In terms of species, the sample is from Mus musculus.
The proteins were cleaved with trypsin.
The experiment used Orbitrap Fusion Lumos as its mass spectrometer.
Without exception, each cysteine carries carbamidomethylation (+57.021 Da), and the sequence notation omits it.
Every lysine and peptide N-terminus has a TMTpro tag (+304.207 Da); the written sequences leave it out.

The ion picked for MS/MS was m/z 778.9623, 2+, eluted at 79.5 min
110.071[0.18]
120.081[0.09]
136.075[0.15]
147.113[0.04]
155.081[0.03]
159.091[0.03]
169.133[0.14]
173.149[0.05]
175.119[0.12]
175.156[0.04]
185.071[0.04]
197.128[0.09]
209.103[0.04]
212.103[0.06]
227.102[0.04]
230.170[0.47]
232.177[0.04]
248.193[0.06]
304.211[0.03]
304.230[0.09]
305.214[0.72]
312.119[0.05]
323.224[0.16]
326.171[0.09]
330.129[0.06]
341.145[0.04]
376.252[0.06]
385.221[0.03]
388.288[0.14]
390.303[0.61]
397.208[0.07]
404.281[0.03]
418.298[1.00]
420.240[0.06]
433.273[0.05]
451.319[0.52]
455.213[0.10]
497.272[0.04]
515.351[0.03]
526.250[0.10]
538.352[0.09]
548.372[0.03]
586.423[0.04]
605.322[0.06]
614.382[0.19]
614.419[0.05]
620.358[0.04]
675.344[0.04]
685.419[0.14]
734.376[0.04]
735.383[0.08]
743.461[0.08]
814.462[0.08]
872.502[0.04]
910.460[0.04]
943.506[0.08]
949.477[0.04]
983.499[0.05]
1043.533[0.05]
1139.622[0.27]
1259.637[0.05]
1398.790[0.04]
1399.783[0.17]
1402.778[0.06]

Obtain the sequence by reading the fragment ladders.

For precursor m/z 778.9623 and charge 2+: neutral mass 1555.910 Da.

The y ladder begins at 19.018 (water plus a proton) and is read from the C-terminus:
y1 451.319: +432.301 = K(+304.21)
y2 614.382: +163.063 = Y
y3 685.419: +71.037 = A
y4 814.462: +129.043 = E
y5 943.506: +129.044 = E
y7 1139.622: +196.116 = a gap that may be P + V (this step gives no order)
From the last y ion up to MH+: 417.30 = L/I with the terminal +304.21

b ladder, starting at 1.007 for a proton, read from the N-terminus:
b1 418.298: +417.291 = L/I with the terminal +304.21
b2 515.351: +97.053 = P
b3 614.419: +99.068 = V
b4 743.461: +129.042 = E
b5 872.502: +129.041 = E
Interval from the last b ion to the full peptide (MH+ less H2O): 666.40 = residues not identified by this step

Peptide match LPVEEAYK; calc. mass 1555.911 Da. The steps do not tell L from I, so the letters chosen there are not shown by the ladders.

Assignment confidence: confident
Labelled peaks: 418.298 -> b_1+, 305.214 -> tag ion, 390.303 -> a_1+, 451.319 -> y_1+, 1139.622 -> y_7+, 614.382 -> y_2+, 136.075 -> imm Y, 169.133 -> internal PV-CO, 685.419 -> y_3+, 455.213 -> internal PVEE, 526.250 -> internal PVEEA, 326.171 -> internal PVE, 197.128 -> internal PV, 743.461 -> b_4+, 943.506 -> y_5+, 814.462 -> y_4+, 330.129 -> internal EEA, 614.419 -> b_3+, 312.119 -> internal EEA-H2O, 872.502 -> b_5+, 586.423 -> a_3+, 515.351 -> b_2+